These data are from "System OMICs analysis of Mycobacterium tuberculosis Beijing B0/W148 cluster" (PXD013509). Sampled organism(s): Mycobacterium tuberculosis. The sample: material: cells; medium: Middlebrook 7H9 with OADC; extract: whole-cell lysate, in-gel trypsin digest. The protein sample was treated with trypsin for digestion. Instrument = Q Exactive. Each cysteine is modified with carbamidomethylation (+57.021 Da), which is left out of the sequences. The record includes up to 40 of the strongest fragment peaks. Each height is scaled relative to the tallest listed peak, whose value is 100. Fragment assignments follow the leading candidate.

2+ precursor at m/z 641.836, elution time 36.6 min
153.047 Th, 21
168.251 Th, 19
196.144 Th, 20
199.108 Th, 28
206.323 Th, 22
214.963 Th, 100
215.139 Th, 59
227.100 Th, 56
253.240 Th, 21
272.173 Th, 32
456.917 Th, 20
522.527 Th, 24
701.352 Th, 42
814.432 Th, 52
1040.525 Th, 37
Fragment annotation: y(2)+ 272.173; y(6)+ 701.352; y(7)+ 814.432; y(9)+ 1040.525; a(2)+ 215.139
Leading candidate: EIPEITAQEPR
P(correct): 90%
Not ruled out: none found
Monoisotopic mass: 1281.6565 Da
Share of listed intensity explained: 40%
Cleavages seen: 4 of 10